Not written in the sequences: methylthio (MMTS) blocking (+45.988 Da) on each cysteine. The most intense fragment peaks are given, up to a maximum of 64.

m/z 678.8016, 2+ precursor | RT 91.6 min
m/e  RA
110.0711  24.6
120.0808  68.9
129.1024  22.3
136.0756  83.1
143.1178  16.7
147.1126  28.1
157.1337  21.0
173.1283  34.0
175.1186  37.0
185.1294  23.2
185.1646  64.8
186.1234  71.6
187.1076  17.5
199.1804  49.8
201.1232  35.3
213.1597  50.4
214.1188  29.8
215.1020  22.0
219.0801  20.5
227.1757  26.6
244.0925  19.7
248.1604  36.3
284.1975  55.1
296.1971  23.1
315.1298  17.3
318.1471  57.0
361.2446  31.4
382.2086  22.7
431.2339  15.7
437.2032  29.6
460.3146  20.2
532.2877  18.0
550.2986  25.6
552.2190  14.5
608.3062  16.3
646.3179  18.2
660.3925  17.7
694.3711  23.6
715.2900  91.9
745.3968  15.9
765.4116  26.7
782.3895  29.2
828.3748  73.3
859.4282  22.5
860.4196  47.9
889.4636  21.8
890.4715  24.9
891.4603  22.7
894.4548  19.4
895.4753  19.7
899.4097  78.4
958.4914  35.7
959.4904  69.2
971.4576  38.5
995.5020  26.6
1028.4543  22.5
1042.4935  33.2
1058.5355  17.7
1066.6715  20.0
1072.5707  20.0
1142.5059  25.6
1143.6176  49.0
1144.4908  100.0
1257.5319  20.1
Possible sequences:
  VDNEAIYDICR | 0.99
Elemental formula: C56H89N15O20S2
Error: +2.7 ppm
Matched intensity: 24%
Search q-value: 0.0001
Precursor neutral mass: 1355.589 Da
Annotated peaks:
ion	m/z
y5	715.2900
immonium Y	136.0756
y7	899.4097
y6	828.3748
y1	175.1186
y3	437.2032
y9	1142.5059
y8	1028.4543
b2	215.1020
y10	1257.5319
a2	187.1076
int NEA	315.1298
y4	552.2190
Probable co-eluting peptide: NVCTEAGMFAIR/2 at m/z 679.31, with b2 214.1188, y6 694.3711, y7 765.4116, y8 894.4548, y9 995.5020, y10 1144.4908

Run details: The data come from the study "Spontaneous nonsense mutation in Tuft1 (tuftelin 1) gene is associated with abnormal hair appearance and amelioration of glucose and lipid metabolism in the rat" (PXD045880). The sample was obtained from Rattus norvegicus. Sample conditions: strain: BXH6 recombinant inbred; material: liver; genotype: Tuft1 nonsense mutant. Enzyme: trypsin. Acquisition: HCD on Orbitrap Exploris 480.